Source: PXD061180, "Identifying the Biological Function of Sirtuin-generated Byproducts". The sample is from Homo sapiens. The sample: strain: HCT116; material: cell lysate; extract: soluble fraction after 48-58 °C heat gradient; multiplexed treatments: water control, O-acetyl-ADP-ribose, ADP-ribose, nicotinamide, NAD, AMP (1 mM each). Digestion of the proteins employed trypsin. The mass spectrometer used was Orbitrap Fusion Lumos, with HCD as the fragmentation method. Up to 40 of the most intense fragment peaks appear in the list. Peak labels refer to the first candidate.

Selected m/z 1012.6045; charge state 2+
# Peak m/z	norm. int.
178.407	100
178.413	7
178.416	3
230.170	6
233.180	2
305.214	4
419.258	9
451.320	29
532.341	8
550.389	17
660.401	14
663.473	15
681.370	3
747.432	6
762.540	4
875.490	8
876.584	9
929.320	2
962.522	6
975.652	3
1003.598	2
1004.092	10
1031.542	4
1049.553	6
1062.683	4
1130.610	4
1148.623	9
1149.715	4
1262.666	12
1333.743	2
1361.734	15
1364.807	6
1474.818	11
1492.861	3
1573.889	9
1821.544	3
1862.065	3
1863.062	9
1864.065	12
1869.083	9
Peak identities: 305.21 -> intact tag, 419.26 -> b1, 451.32 -> y1, 532.34 -> b2, 550.39 -> y2, 660.40 -> b3, 663.47 -> y3, 747.43 -> b4, 762.54 -> y4, 875.49 -> b5, 876.58 -> y5, 962.52 -> b6, 975.65 -> y6, 1003.60 -> prec-H2O^2+, 1004.09 -> prec-NH3^2+, 1031.54 -> b7-H2O, 1049.55 -> b7, 1062.68 -> y7, 1130.61 -> b8-H2O, 1148.62 -> b8, 1149.72 -> y8, 1262.67 -> b9, 1333.74 -> a10, 1361.73 -> b10, 1364.81 -> y10, 1474.82 -> b11, 1492.86 -> y11, 1573.89 -> b12
Best candidate: (tmtpro)-NLQSQSSVNVIVK(tmtpro)
Reliability: 99%
Next best: none close
Modified residues: a TMTpro tag on the N-terminus and a TMTpro tag on K13; Monoisotopic mass: 2023.1923 Da; Explained intensity: 59%; Protein's organism: Homo sapiens; Precursor neutral mass: 2023.194 Da